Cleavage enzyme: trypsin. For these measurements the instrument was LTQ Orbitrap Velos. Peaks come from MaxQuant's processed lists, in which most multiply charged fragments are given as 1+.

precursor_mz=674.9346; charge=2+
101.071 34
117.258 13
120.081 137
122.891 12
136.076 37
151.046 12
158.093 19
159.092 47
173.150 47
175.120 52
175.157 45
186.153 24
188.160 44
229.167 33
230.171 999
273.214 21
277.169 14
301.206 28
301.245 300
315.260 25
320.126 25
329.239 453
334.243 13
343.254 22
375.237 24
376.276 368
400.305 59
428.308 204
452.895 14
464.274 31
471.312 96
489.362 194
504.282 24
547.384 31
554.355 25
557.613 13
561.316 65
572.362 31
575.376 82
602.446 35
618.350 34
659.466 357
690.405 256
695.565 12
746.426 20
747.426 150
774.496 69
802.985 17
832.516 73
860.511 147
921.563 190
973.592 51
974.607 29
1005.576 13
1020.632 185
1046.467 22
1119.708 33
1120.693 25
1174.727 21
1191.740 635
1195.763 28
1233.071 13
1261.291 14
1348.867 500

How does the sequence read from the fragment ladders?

The precursor sits at m/z 674.9346 with charge 2+, so the neutral mass is 1347.855 Da.

y ions: C-terminus first, starting mass water plus a proton (19.018):
y1 376.276: +357.258 = K(+229.16)
y2 489.362: +113.086 = L/I
y3 602.446: +113.084 = L/I
y4 659.466: +57.020 = G
y5 774.496: +115.030 = possibly D
y6 921.563: +147.067 = F
y7 1020.632: +99.069 = V
Last y -> MH+ (whole peptide): 328.23 = V with the terminal +229.16

From the N-terminus, the b series, with one proton (1.007) as its origin:
b1 329.239: +328.232 = V with the terminal +229.16
b2 428.308: +99.069 = V
b3 575.376: +147.068 = F
b4 690.405: +115.029 = possibly D
b5 747.426: +57.021 = G
b6 860.511: +113.085 = L/I
b7 973.592: +113.081 = L/I
What remains between the final b ion and the whole peptide (MH+, less water)? 357.26 = K(+229.16)

Partial sequence: [TMT6plex]-VVF{115.029}GLLK[TMT6plex]. Read L as L or I.

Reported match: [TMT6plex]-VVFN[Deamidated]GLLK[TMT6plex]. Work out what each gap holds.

115.029 = N[Deamidated] (calculated 115.027)
Its calculated mass is 1347.853 Da, and the precursor gives 1347.855.

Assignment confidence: confident, 99%
What each peak is: F immonium 120.081 | cleaved tag 230.171 | a(1) 301.245 | internal FN[Deamidated]G 320.126 | b(1) 329.239 | y(1) 376.276 | b(2) 428.308 | y(2) 489.362 | a(3) 547.384 | b(3) 575.376 | y(3) 602.446 | y(4) 659.466 | b(4) 690.405 | b(5) 747.426 | y(5) 774.496 | a(6) 832.516 | b(6) 860.511 | y(6) 921.563 | b(7) 973.592 | y(7) 1020.632 | precursor 1348.867